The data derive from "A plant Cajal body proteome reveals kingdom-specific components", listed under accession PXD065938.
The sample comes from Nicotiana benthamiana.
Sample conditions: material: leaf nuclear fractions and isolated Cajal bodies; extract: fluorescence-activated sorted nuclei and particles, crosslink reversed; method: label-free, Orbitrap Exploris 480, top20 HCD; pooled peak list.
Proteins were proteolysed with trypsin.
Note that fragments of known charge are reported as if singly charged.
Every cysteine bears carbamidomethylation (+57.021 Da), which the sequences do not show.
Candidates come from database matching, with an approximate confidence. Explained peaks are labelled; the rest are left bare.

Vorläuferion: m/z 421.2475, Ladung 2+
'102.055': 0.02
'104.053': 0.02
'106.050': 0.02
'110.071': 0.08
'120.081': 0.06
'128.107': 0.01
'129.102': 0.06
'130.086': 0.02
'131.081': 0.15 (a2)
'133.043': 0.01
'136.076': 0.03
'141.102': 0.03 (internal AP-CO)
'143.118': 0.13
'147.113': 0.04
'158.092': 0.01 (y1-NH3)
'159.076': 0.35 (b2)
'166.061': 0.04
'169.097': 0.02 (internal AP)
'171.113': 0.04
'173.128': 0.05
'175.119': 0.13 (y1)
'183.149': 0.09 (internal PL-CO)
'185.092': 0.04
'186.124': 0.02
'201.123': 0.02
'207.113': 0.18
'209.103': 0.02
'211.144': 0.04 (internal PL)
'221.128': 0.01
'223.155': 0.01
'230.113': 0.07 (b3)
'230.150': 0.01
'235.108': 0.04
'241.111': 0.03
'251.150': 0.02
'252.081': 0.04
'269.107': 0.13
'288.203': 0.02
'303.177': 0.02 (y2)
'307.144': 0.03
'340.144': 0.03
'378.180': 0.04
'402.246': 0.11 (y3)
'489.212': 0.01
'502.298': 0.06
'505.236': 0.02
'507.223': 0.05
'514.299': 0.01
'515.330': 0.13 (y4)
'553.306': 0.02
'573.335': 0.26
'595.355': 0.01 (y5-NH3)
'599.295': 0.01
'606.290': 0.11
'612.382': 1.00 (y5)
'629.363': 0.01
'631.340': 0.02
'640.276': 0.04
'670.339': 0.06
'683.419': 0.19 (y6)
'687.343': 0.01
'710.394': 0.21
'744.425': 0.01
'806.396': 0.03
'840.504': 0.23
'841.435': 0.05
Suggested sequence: SAAPLVQR (confident)
PTMs: none; Calculated monoisotopic mass: 840.4818 Da; Error: -1.5 ppm; Share of listed intensity explained: 48%; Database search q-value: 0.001; Observed mass: 840.480 Da